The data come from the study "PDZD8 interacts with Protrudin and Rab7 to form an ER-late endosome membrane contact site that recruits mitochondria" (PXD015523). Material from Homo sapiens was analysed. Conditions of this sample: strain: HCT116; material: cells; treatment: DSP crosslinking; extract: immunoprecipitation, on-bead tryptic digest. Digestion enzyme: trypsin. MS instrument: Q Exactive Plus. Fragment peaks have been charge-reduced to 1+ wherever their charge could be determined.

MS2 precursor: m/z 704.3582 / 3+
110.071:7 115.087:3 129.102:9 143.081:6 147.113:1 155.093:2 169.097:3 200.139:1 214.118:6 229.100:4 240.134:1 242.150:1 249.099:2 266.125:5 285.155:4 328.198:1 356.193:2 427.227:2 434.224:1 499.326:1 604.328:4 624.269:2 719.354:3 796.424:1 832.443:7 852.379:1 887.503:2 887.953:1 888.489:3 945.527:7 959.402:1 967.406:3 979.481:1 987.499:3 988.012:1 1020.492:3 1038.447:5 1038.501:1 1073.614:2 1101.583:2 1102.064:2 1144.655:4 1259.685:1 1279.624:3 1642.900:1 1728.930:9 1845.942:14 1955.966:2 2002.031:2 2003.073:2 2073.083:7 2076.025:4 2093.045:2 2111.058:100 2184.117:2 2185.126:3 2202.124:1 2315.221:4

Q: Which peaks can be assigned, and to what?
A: 147.113 -> y1 +K | 434.224 -> y4 +TGE | 604.328 -> y6 +GL | 719.354 -> y7 +D | 832.443 -> y8 +I | 945.527 -> y9 +I | 1073.614 -> y10 +K | 1144.655 -> y11 +A | 1259.685 -> y12 +D | 887.953 -> y17²⁺ | 1845.942 -> y18 +A | 987.499 -> y19²⁺ +Q | 266.125 -> b2 +HQ | 624.269 -> b6 | 852.379 -> b8 +LD | 967.406 -> b9 +D | 1038.447 -> b10 +A | 1279.624 -> b12 +KI | 129.102 -> y1-H2O | 1955.966 -> y19-H2O | 249.099 -> b2-NH3 | 2111.058 -> parent | 110.071 -> immonium H

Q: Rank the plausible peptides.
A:
1. HQATGELDDAKIIDGLTGEK | near certain

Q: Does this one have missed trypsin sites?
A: Missed after K11; count 1.

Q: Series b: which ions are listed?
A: b2, b6, b8, b9, b10 and b12.

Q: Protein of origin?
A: von Willebrand factor A domain-containing protein 8 (VWA8, A3KMH1), residues 1673 to 1692.